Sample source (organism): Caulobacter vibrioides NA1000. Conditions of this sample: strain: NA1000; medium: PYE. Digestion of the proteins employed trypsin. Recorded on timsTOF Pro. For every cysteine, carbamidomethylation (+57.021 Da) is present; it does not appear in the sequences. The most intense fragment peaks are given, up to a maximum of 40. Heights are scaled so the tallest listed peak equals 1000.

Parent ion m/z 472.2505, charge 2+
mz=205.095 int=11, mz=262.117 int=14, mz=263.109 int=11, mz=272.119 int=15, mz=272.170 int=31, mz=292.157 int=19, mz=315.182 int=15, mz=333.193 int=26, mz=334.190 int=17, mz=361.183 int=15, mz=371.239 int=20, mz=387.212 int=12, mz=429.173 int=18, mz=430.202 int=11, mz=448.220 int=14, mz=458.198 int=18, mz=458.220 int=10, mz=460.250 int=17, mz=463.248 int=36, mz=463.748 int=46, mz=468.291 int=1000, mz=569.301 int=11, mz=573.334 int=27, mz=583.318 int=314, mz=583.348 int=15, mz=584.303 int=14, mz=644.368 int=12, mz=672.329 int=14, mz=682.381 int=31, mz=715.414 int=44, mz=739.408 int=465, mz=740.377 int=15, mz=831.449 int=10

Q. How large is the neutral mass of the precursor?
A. 942.486 Da, the result of (m/z minus 1.00728) times 2.

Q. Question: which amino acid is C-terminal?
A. Arginine [R].

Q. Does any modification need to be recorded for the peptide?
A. Modified: yes (deamidation on N5).

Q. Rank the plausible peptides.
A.
1. GFGVN(deam)PVPR (confidence 99%)

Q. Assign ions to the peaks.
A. 205.10 -> b2, 262.12 -> b3, 272.17 -> y2, 292.16 -> y5++, 333.19 -> a4, 361.18 -> b4, 371.24 -> y3, 458.20 -> b5-H2O, 463.25 -> prec-H2O++, 468.29 -> y4, 583.32 -> y5, 672.33 -> b7, 682.38 -> y6, 739.41 -> y7

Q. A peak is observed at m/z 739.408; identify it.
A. Identity of m/z 739.408: y7 - the last 7 residues (GVNPVPR), charge 1+.

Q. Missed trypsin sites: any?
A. Zero.